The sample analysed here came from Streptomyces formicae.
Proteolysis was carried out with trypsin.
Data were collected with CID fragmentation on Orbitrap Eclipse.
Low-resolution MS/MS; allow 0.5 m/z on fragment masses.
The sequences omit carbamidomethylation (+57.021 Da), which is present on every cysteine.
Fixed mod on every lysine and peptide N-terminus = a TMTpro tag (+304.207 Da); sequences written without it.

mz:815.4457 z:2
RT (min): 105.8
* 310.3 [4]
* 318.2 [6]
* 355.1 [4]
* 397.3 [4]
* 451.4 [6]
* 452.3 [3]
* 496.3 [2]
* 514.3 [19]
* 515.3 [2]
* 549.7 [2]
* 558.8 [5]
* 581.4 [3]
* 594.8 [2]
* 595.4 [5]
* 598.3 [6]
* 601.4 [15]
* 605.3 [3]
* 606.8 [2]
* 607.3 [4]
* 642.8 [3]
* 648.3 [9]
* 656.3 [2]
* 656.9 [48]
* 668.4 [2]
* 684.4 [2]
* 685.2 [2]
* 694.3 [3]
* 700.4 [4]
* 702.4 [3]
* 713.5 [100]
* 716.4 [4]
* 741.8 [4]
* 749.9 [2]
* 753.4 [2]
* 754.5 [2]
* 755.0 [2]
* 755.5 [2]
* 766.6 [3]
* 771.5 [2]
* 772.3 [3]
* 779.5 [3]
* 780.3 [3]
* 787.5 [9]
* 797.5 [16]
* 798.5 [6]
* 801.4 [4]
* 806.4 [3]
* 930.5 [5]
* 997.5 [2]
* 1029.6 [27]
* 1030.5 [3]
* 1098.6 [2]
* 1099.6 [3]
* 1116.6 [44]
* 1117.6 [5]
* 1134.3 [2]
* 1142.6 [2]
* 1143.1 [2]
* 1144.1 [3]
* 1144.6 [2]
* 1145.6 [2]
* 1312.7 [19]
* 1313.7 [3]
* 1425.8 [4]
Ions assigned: 318.2 (y2), 514.3 (y4), 601.4 (y5), 700.4 (y6), 581.4 (b2), 801.4 (b4), 930.5 (b5), 1029.6 (b6), 1116.6 (b7), 1312.7 (b9), 1425.8 (b10), 496.3 (y4-H2O), 1098.6 (b7-H2O), 806.4 (precursor-H2O^2+), 515.3 (y4 iso1), 1030.5 (b6 iso1), 1117.6 (b7 iso1), 1313.7 (b9 iso1)
Rank 1: LYGYEVSPVLW
Confidence in the match: secure, 99%
Modifications: only the fixed ones
Molecular formula: C74[13C]7H117N13[15N]2O20
Theoretical neutral mass: 1628.8775 Da
Precursor error: -0.4 ppm
Bond coverage: 7 of 10
Residues whose order the peaks leave open: L1-Y2, G3-Y4, P8-V9